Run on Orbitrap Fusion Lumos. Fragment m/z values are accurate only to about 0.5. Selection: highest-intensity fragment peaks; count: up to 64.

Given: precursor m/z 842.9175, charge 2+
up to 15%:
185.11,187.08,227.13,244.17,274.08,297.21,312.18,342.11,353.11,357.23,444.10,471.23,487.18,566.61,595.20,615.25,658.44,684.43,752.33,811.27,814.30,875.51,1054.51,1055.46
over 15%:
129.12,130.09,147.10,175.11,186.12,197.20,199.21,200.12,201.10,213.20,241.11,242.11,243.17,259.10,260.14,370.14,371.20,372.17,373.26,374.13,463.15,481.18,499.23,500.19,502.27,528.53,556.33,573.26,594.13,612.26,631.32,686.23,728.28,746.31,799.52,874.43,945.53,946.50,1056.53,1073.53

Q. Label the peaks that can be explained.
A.
147.10  y_1
373.26  y_3
502.27  y_4
631.32  y_5
746.31  y_6
874.43  y_7
945.53  y_8
1073.53  y_9
658.44  y_11++
241.11  b_2
370.14  b_3
499.23  b_4
612.26  b_5
811.27  b_7
1054.51  b_9
129.12  y_1-H2O
1056.53  y_9-NH3
353.11  b_3-NH3
481.18  b_4-H2O
342.11  a_3
471.23  a_4
500.19  b_4 isotope
875.51  y_7 isotope
946.50  y_8 isotope
1055.46  b_9 isotope

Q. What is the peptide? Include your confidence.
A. (-17.03)-QEEELQAKDEELLK, probability 99%

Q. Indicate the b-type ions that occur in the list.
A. b2, b3, b4, b5, b7 and b9.

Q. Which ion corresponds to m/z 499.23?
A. The ion b_4 accounts for m/z 499.23: the first 4 residues (QEEE), charge 1+.